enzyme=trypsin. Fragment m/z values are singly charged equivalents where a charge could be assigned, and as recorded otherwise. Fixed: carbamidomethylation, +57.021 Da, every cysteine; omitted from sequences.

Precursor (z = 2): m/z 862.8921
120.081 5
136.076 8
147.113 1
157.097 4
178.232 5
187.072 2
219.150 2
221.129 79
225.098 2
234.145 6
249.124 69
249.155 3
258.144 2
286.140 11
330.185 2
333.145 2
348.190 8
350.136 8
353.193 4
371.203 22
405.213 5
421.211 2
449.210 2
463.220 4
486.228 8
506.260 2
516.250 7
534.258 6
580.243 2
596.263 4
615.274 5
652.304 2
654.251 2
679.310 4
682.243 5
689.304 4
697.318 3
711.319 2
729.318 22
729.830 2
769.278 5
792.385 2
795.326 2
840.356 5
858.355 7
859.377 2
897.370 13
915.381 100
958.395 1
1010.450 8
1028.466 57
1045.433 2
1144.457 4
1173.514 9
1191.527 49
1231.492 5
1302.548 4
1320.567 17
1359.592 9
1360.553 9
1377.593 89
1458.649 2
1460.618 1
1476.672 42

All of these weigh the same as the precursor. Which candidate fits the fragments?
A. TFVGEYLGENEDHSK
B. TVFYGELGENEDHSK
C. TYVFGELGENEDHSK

Option A.

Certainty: secure
Peak annotations:
m/z 120.081: imm F
m/z 136.076: imm Y
m/z 147.113: y1
m/z 157.097: int VG
m/z 187.072: int GE
m/z 221.129: a2
m/z 225.098: int HS
m/z 234.145: y2
m/z 249.124: b2
m/z 286.140: int VGE
m/z 330.185: b3-H2O
m/z 348.190: b3
m/z 350.136: int GEY
m/z 353.193: y3-H2O
m/z 371.203: y3
m/z 405.213: b4
m/z 463.220: int GEYL
m/z 486.228: y4
m/z 506.260: a5
m/z 516.250: b5-H2O
m/z 534.258: b5
m/z 596.263: y10²⁺
m/z 615.274: y5
m/z 679.310: b6-H2O
m/z 689.304: y12²⁺
m/z 697.318: b6
m/z 729.318: y6
m/z 729.830: y13-H2O²⁺
m/z 792.385: b7-H2O
m/z 840.356: y7-H2O
m/z 858.355: y7
m/z 897.370: y8-H2O
m/z 915.381: y8
m/z 1010.450: y9-H2O
m/z 1028.466: y9
m/z 1173.514: y10-H2O
m/z 1191.527: y10
m/z 1302.548: y11-H2O
m/z 1320.567: y11
m/z 1359.592: y12-H2O
m/z 1360.553: y12-NH3
m/z 1377.593: y12
m/z 1458.649: y13-H2O
m/z 1476.672: y13